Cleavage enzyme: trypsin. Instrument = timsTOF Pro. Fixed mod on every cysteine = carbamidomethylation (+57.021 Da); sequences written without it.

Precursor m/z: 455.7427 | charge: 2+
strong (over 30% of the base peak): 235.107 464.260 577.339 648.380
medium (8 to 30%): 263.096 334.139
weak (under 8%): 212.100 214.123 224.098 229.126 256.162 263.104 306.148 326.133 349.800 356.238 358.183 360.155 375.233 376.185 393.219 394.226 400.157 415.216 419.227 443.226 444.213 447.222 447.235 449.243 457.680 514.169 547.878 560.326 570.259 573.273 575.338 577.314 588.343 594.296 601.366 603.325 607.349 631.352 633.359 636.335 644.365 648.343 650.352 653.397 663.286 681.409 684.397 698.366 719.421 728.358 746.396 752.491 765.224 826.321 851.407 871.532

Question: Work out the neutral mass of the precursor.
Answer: 909.471 Da; that is (m/z − 1.00728) times 2.

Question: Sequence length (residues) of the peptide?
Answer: Residues: 8.

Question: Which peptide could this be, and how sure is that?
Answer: {"DFAIAFAR": 0.95}

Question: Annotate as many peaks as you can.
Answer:
229.126  y2-NH3
235.107  a2
263.104  b2
334.139  b3
393.219  y3
419.227  a4
447.222  b4
464.260  y4
577.339  y5
631.352  y6-NH3
648.380  y6

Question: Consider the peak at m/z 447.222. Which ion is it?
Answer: Assignment for m/z 447.222: b4, i.e. the first 4 residues (DFAI), charge 1+.

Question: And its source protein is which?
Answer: Proline iminopeptidase (CCNA_01285, A0A0H3C7R9), residues 235 to 242.

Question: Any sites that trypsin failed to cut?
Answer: No site was missed.

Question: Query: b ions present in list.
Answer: b2, b3 and b4.